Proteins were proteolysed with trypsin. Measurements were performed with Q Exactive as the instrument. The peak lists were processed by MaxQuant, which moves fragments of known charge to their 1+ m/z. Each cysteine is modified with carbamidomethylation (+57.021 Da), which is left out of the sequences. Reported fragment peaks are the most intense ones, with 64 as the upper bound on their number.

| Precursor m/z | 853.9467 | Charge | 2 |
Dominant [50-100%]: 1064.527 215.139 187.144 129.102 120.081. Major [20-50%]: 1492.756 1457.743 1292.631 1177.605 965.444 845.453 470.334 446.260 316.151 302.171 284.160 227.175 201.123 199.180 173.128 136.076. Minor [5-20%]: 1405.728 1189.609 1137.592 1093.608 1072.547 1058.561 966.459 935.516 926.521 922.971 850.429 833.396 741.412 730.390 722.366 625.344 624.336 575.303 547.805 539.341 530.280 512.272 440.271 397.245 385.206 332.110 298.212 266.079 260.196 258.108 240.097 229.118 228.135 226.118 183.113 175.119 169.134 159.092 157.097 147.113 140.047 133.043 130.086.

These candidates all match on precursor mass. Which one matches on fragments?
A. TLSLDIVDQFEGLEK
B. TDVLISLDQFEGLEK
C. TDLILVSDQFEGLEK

Answer: A
Counting the matched b and y ions gives 13 for A, 7 for B and 6 for C.

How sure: 98%
Fragment matches:
- imm F, 120.081
- y1-H2O, 129.102
- y1-NH3, 130.086
- y1, 147.113
- internal LS-CO, 173.128
- internal LS-H2O, 183.113
- a2, 187.144
- internal LS, 201.123
- b2, 215.139
- internal LD, 229.118
- b3-H2O, 284.160
- b3, 302.171
- internal SLD, 316.151
- b4-H2O, 397.245
- y4, 446.260
- b5-H2O, 512.272
- b5, 530.280
- y5, 575.303
- y6, 722.366
- y7-NH3, 833.396
- y7, 850.429
- y9, 1064.527
- y10, 1177.605
- y11, 1292.631
- y12, 1405.728
- y13, 1492.756